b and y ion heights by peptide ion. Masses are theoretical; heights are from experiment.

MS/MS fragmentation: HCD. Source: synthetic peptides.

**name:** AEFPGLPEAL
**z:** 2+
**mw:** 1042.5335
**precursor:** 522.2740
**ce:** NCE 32
m/z  Relative  ion
429.234  100.0  y4
132.102  86.7  y1
201.087  66.6  b2
615.314  47.9  b6
203.139  43.4  y2
696.393  30.4  y7
712.366  10.9  b7
348.155  10.5  b3
502.230  9.5  b5
332.182  6.6  y3
542.318  4.1  y5
843.461  3.9  y8

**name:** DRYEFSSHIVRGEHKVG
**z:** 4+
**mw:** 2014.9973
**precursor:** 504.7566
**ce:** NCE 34
m/z  Relative  ion
564.241  100.0  b4
614.640  80.9  b15+++
566.323  40.9  y10++
175.108  37.0  y2
377.884  34.2  y10+++
497.793  28.8  y9++
711.310  28.1  b5
435.199  19.8  b3
885.374  19.3  b7
272.135  18.0  b2
857.408  18.0  b14++
441.251  17.8  y8++
653.355  16.9  y12++
609.839  15.6  y11++
303.203  14.9  y3
511.720  13.7  b8++
571.941  13.4  b14+++
788.879  13.1  b13++
798.342  10.9  b6
406.895  10.4  y11+++
526.255  9.5  b13+++
435.906  8.7  y12+++
484.928  7.4  y13+++
282.624  7.0  b4++
568.262  5.1  b9++
399.674  4.9  b6++
440.262  4.0  y4
626.326  3.7  y6
881.495  3.4  y8
464.234  3.4  b11+++
726.889  3.2  y13++
994.579  2.3  y9
695.847  2.2  b11++
782.427  1.9  y7
582.297  1.8  y15+++
483.241  1.8  b12+++
356.158  1.5  b5++
313.666  1.0  y6++

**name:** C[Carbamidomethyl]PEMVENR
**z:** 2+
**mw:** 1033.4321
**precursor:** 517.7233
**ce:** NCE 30
m/z  Relative  ion
437.708  100.0  y7++
777.356  98.9  y6
517.273  95.0  y4
648.313  91.8  y5
418.204  56.2  y3
387.133  50.9  b3
289.162  42.8  y2
874.409  41.9  y7
258.091  22.4  b2
175.119  11.0  y1
617.242  5.1  b5
746.285  3.6  b6
259.140  1.7  y4++
324.660  1.6  y5++
860.328  0.5  b7

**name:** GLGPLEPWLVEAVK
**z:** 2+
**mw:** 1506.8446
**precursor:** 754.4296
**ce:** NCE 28
m/z  Relative  ion
941.545  100.0  y8
669.377  33.9  y12++
640.866  31.9  y11++
567.314  23.3  b6
1070.588  17.7  y9
446.261  10.9  y4
147.113  7.8  y1
545.329  7.3  y5
317.218  7.1  y3
438.271  6.6  b5
246.181  5.0  y2
1183.672  4.5  y10
1337.746  4.2  y12
471.276  3.9  y8++
1280.725  3.6  y11
171.113  3.5  b2
228.134  3.4  b3
658.413  3.4  y6
1062.598  2.9  b10
844.493  2.8  y7
1191.641  2.2  b11
325.187  2.1  b4
963.530  2.0  b9
725.919  1.8  y13++
1262.678  1.4  b12
535.798  1.2  y9++
850.446  0.5  b8

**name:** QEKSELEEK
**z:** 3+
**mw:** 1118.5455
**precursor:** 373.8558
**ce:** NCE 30
m/z  Relative  ion
147.113  100.0  y1
276.155  57.7  y2
518.282  52.0  y4
405.198  24.5  y3
473.235  15.4  b4

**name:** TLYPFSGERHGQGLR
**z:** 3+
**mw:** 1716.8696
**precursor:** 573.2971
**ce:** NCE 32
m/z  Relative  ion
670.845  100.0  y12++
752.376  53.6  y13++
215.139  22.3  b2
622.318  17.2  y11++
622.324  17.2  b5
548.784  9.0  y10++
175.119  5.4  y1
412.236  3.1  y7++
667.363  2.7  y6
505.268  2.4  y9++
378.202  2.2  b3
808.918  1.7  y14++

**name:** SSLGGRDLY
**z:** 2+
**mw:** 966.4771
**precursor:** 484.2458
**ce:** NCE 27
m/z  Relative  ion
680.336  100.0  y6
793.420  34.4  y7
397.214  24.6  y7++
175.071  16.9  b2
182.081  14.1  y1
623.315  13.4  y5
786.410  10.5  b8
673.326  4.9  b7
880.452  2.7  y8
440.730  1.6  y8++
345.177  1.5  b4
288.155  1.3  b3
566.293  1.0  y4
295.165  0.9  y2
558.299  0.7  b6
337.167  0.6  b7++
393.709  0.5  b8++
340.672  0.4  y6++
410.192  0.1  y3

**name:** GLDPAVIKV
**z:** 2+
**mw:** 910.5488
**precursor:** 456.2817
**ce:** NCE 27
m/z  Relative  ion
313.715  100.0  y6++
626.424  97.3  y6
171.113  94.2  b2
286.140  56.8  b3
741.451  56.1  y7
246.181  39.6  y2
371.229  29.2  y7++
359.265  26.1  y3
383.193  24.5  b4
529.371  13.8  y5
458.334  11.6  y4
553.298  8.3  b6
666.382  6.8  b7
118.086  6.0  y1
454.230  2.4  b5
265.189  0.8  y5++
397.742  0.7  b8++
427.771  0.5  y8++
794.477  0.3  b8

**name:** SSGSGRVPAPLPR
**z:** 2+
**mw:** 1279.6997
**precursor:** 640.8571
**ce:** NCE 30
m/z  Relative  ion
650.398  100.0  y6
1009.543  65.4  b11
749.467  33.2  y7
799.406  26.0  b9
272.172  22.7  y2
631.316  20.5  b7
532.247  18.8  b6
175.119  18.8  y1
448.733  16.8  b10++
482.309  12.3  y4
1106.595  10.5  b12
553.825  4.0  y11++
400.206  3.6  b9++
553.346  3.4  y5

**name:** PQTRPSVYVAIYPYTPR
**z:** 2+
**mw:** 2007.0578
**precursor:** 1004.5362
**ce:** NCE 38
m/z  Relative  ion
1525.805  100.0  y13
226.119  96.4  b2
272.172  79.0  y2
550.298  76.9  b10++
1099.589  72.3  b10
514.780  67.1  b9++
483.267  63.9  b4
175.119  60.7  y1
1375.737  58.3  b12
1212.674  50.9  b11
465.246  46.6  b8++
633.336  42.2  y5
980.520  39.4  y8
796.399  37.1  y6
327.166  33.2  b3
1242.652  32.8  y10
909.483  28.5  y7
929.484  25.8  b8
1079.588  14.5  y9
688.372  11.4  b12++
1341.720  10.8  y11
891.981  8.7  y15++
1028.552  8.2  b9
956.010  8.2  y16++
606.840  7.6  b11++

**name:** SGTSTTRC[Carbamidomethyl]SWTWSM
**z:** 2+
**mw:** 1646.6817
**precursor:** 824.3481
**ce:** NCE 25
m/z  Relative  ion
1225.527  100.0  b11
1124.479  66.3  b10
237.090  52.7  y2
423.170  41.0  y3
1411.606  27.5  b12
613.267  25.8  b11++
749.823  25.5  b13++
706.307  22.5  b12++
524.217  17.2  y4
938.400  15.8  b9
691.337  13.7  b7
150.058  7.9  y1
1214.508  7.3  y9
851.368  6.9  b8
710.297  5.7  y5
562.743  4.8  b10++
1113.460  4.3  y8
1315.556  4.2  y10
246.108  3.6  b3
797.329  3.4  y6
1402.588  2.8  y11
1498.638  1.6  b13